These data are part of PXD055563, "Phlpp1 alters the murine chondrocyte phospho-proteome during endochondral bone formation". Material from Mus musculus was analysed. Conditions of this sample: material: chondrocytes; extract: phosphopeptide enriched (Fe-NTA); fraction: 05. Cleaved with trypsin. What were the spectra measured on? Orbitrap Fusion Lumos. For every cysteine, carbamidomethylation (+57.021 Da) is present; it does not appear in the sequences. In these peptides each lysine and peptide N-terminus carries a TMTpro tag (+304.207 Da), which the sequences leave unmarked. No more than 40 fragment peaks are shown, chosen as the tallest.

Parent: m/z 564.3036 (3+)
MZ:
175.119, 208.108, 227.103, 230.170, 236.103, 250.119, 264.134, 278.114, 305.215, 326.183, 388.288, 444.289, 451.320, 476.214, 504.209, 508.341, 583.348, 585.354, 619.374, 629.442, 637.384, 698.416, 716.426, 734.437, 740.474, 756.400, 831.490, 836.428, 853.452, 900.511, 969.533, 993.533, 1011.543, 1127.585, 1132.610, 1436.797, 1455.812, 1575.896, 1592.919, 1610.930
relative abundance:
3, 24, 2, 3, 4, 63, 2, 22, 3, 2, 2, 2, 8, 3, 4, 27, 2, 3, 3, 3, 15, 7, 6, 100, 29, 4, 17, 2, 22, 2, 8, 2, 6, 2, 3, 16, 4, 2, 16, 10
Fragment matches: y1 175.119, y7 756.400, y8 853.452, y3-17 326.183, y8-17 836.428, y11-98 1132.610, b4-98 740.474, a3 629.442, whole tag 305.215
Assignment: RPVT[Phospho]PPSQTPAR
ID confidence: good
Molecular formula: C64[13C]7H121N20[15N]2O23P | Theoretical neutral mass: 1689.8888 Da | Protein: U5 small nuclear ribonucleoprotein TSSC4 (Tssc4, Q9JHE7) | Organism: Mus musculus | Observed mass: 1689.889 Da